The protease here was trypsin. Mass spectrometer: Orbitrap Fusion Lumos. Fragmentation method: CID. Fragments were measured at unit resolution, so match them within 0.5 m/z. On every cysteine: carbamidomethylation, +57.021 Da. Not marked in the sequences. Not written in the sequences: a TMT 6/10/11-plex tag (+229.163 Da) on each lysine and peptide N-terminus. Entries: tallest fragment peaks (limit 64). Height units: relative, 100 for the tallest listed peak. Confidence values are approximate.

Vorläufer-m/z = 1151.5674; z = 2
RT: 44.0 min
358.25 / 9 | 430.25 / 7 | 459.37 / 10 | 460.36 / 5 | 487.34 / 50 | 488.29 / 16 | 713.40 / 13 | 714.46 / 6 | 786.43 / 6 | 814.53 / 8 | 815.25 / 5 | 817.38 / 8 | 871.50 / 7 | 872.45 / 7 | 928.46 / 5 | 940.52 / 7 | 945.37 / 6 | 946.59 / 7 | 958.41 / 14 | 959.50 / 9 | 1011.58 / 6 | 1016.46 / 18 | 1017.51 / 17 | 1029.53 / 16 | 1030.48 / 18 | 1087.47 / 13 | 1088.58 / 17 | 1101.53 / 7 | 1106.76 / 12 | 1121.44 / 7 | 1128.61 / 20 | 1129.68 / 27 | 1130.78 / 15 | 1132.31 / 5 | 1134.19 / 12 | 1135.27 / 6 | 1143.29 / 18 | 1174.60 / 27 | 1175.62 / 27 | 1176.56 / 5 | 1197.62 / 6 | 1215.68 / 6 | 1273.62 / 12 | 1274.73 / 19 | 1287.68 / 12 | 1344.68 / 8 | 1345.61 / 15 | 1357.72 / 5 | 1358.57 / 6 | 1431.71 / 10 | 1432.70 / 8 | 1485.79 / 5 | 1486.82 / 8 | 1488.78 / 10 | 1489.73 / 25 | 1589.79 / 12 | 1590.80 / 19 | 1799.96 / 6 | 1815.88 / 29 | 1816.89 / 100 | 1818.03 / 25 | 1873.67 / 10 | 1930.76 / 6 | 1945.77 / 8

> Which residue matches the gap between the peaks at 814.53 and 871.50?
Subtraction gives 56.97, which matches the residue mass of glycine (G) (57.02).

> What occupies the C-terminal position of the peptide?
R (arginine).

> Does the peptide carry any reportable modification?
Negative.

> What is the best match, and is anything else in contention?
GAEPETGSAVSAAQCQVGPTR
Estimated confidence: 99%

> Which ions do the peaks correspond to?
[(430.25, "y4"), (817.38, "y7"), (945.37, "y8"), (1016.46, "y9"), (1087.47, "y10"), (1174.60, "y11"), (1273.62, "y12"), (1344.68, "y13"), (1431.71, "y14"), (1488.78, "y15"), (1589.79, "y16"), (1815.88, "y18"), (358.25, "b2"), (487.34, "b3"), (713.40, "b5"), (814.53, "b6"), (871.50, "b7"), (958.41, "b8"), (1029.53, "b9"), (1128.61, "b10"), (1215.68, "b11"), (1357.72, "b13"), (1485.79, "b14"), (928.46, "y8-NH3"), (940.52, "b8-H2O"), (1011.58, "b9-H2O"), (1197.62, "b11-H2O"), (459.37, "a3"), (786.43, "a6"), (488.29, "b3 iso1"), (714.46, "b5 iso1"), (959.50, "b8 iso1"), (1432.70, "y14 iso1")]

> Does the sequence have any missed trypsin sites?
No missed sites.

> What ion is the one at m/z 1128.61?
m/z 1128.61: b10, the first 10 residues (GAEPETGSAV), charge 1+.